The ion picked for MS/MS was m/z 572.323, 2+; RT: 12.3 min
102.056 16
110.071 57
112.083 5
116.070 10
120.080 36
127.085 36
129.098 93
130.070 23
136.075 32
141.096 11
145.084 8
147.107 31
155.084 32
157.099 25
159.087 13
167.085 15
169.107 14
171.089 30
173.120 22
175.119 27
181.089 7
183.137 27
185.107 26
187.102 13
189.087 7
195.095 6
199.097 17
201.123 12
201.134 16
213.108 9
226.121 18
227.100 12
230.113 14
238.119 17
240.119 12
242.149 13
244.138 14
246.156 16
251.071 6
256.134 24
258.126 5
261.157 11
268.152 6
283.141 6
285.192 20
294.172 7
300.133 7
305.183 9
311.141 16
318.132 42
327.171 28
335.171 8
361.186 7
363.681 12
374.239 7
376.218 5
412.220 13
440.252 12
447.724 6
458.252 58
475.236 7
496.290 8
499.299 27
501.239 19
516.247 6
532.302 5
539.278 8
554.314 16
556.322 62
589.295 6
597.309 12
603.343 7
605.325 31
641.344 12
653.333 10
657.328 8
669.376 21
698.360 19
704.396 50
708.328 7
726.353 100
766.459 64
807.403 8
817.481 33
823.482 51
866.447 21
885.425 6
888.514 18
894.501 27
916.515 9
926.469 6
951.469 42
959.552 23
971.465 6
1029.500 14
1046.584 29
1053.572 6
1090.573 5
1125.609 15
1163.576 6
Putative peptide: PSAALVSAAASAK
How sure: almost certain, 99%
Modifications: none; Calculated mass: 1142.6295 Da; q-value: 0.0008; Measured neutral mass: 1142.631 Da; Order not shown by the fragments: S7-A9, S11-K13
Peak assignments:
704.396  y8
817.481  y9
605.325  y7
1046.584  y12
327.171  b4
157.099  a2
256.134  b3
959.552  y11
888.514  y10
238.119  b3-18
167.085  b2-18
440.252  b5
201.123  y2-17
305.183  y3
376.218  y4

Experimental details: The peptides result from digestion with trypsin.